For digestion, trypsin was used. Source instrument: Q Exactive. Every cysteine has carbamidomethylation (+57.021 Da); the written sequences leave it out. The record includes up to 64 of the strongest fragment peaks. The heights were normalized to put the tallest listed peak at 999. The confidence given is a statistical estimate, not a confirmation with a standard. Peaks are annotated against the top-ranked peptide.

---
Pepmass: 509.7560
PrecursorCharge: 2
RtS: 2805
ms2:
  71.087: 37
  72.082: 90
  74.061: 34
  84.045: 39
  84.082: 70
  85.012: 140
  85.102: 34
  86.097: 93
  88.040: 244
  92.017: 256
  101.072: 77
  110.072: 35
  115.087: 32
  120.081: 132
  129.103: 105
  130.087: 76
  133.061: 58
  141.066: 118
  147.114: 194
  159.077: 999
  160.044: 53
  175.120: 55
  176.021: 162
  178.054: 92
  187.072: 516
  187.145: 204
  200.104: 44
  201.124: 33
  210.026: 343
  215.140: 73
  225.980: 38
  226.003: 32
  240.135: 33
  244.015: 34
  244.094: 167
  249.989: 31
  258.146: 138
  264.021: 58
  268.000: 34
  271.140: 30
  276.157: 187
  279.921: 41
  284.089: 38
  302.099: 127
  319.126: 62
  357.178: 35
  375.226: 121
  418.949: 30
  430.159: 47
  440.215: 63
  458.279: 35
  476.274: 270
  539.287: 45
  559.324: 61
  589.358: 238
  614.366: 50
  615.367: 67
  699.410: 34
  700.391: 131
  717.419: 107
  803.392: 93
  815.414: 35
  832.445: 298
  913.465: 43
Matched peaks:
ion	m/z
imm V	72.082
imm T	74.061
imm E-H2O	84.045
imm K-NH3	84.082
imm L/I	86.097
a1	88.040
imm Q	101.072
y1-H2O	129.103
y1-NH3	130.087
y1	147.114
a2	159.077
b2	187.072
int. LT-CO	187.145
int. TV	201.124
int. LT	215.140
int. DQ	244.094
y2-H2O	258.146
y2	276.157
b3-H2O	284.089
b3	302.099
int. DQL	357.178
y3	375.226
b4	430.159
y4	476.274
y5	589.358
y6-H2O	699.410
y6-NH3	700.391
y6	717.419
y7-NH3	815.414
y7	832.445
Match: DADQLTVEK (near certain, 99%)
Modifications: none; Formula: C42H71N11O18; Calculated mass: 1017.4979 Da; Error: -0.4 ppm; Matched intensity: 66%; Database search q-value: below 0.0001; Observed mass: 1017.497 Da; Order taken from the database: D1-A2